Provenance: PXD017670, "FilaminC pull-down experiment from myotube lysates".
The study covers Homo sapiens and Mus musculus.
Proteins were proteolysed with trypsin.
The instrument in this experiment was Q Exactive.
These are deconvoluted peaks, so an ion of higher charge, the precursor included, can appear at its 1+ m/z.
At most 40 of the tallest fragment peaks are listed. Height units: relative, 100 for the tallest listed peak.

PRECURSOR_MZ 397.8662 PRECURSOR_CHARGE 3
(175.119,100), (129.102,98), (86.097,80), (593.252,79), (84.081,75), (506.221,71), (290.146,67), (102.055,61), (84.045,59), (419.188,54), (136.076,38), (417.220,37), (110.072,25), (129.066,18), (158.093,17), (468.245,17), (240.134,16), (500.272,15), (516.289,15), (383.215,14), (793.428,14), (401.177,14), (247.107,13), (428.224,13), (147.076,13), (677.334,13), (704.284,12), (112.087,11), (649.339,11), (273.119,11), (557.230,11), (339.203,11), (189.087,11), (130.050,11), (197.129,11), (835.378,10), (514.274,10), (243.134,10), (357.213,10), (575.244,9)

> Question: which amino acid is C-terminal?
Arginine [R].

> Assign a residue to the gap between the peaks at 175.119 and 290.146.
Taking the difference yields 115.027, in agreement with aspartate (D), residue mass 115.027.

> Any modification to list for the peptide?
None to report.

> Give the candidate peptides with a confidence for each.
VKELESSEDR, 98%

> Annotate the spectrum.
84.045 → immonium E-H2O
84.081 → immonium K-NH3
86.097 → immonium L/I
102.055 → immonium E
112.087 → immonium R-NH3
158.093 → y1-NH3
175.119 → y1
243.134 → internal EL
273.119 → y2-NH3
290.146 → y2
339.203 → b3-H2O
357.213 → b3
401.177 → y3-H2O
419.188 → y3
500.272 → internal KELE
506.221 → y4
575.244 → y5-H2O
593.252 → y5
704.284 → y6-H2O
835.378 → y7

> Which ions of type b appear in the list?
b3.

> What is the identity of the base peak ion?
What appears at m/z 175.119 is y1, namely the last residue (R), charge 1+.

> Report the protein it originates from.
Leucine zipper protein 1 (LUZP1, Q86V48, Homo sapiens), residues 162 to 171; number of other genes with the same peptide: 1.

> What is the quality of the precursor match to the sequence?
Expected m/z 397.8666; deviation -0.9 ppm.